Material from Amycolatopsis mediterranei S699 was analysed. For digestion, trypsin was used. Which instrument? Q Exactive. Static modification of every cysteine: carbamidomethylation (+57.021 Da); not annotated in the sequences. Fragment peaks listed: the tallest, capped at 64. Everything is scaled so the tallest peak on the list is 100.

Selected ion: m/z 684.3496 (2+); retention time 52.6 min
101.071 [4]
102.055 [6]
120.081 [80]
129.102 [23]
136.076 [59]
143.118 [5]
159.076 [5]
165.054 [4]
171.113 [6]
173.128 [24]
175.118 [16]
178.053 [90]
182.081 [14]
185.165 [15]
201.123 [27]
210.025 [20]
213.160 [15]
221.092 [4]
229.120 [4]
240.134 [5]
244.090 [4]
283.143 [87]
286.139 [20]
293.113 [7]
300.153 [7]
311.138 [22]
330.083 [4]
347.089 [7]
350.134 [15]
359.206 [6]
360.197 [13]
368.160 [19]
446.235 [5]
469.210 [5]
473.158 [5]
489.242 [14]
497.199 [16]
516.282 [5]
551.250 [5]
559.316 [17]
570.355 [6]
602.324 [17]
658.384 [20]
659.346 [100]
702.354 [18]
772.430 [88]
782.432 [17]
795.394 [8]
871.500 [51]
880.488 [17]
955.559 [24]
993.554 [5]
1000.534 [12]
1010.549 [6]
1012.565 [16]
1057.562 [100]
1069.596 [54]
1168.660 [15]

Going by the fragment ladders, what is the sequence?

Charge 2+ and m/z 684.3496 put the neutral mass of the precursor at 1366.685 Da.

y ladder (C-terminus first), start = water + proton (19.018):
y1 175.118: +156.100 = R
y3 360.197: +185.079 = possibly A + N, or G + Q
y4 489.242: +129.045 = E
y5 602.324: +113.082 = L/I
y6 659.346: +57.022 = G
y7 772.430: +113.084 = L/I
y8 871.500: +99.070 = V
y9 1000.534: +129.034 = E
y10 1057.562: +57.028 = G
What remains between the final y ion and the whole peptide (MH+)? 310.13 = possibly F + Y

b series, read from the N-terminus, starting from a proton (1.007):
b2 311.138: +310.131 = possibly F + Y
b3 368.160: +57.022 = G
b4 497.199: +129.039 = E

These steps get as far as <310.131>GEVLGLE<185.079>R, leaving the gaps open. L is written for L/I.

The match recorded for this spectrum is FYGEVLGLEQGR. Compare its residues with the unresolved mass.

310.131: FY, 310.132 by calculation
185.079: QG, 185.080 by calculation
Calculated mass 1366.688 Da; observed 1366.685 Da.

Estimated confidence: high
Peak annotations: 1057.56 y10; 659.35 y6; 772.43 y7; 283.14 a2; 120.08 F immonium; 136.08 Y immonium; 871.50 y8; 311.14 b2; 286.14 internal GEV; 368.16 b3; 602.32 y5; 497.20 b4; 175.12 y1; 350.13 internal YGE; 213.16 internal VL; 185.17 internal VL-CO; 489.24 y4; 360.20 y3; 1000.53 y9; 300.15 internal GLE; 102.06 E immonium; 171.11 internal LG; 143.12 internal LG-CO; 469.21 a4; 101.07 Q immonium; 221.09 internal YG; 229.12 internal EV
Apparently also in the isolation window: SLVGGPSLVLSSPR [z=2] - 201.12 b2; 359.21 y3; 446.24 y4; 559.32 y5; 658.38 y6; 955.56 y9; 1069.60 y11; 1168.66 y12